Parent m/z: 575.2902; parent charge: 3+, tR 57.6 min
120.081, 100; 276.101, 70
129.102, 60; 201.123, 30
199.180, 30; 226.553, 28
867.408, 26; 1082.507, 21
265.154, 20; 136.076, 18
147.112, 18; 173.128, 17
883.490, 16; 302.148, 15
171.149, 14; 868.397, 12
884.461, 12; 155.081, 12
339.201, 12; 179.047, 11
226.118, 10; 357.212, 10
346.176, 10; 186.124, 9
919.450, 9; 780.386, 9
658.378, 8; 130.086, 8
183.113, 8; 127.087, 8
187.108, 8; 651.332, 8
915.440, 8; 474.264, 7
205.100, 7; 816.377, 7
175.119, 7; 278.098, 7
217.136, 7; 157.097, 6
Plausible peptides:
* VVKDLNGMSEDEFLK: 0.90
Mods: none | Calculated monoisotopic mass: 1722.8498 Da | Error: -0.6 ppm | Explained intensity: 46% | Backbone bonds with an ion: 4 of 14 | Protein match: DUF1015 domain-containing protein (Ferpe_0324, H9UAC2) | Position in protein: 257-271 | Protein's organism: Fervidobacterium pennivorans | Order not fixed by the main ion series: V1-M8, D11-L14
Matched peaks: 120.081 (immonium F), 129.102 (y1-H2O), 130.086 (y1-NH3), 147.112 (y1), 171.149 (a2), 276.101 (GMS internal), 357.212 (KDL internal), 651.332 (y5), 780.386 (y6), 867.408 (y7)

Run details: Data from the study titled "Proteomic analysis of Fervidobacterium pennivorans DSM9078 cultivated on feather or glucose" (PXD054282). Organism: Fervidobacterium pennivorans DSM 9078. Recorded for this sample: strain: DSM 9078; genome: CP003260. Proteins were digested with trypsin. Mass spectrometer used: Orbitrap Exploris 480.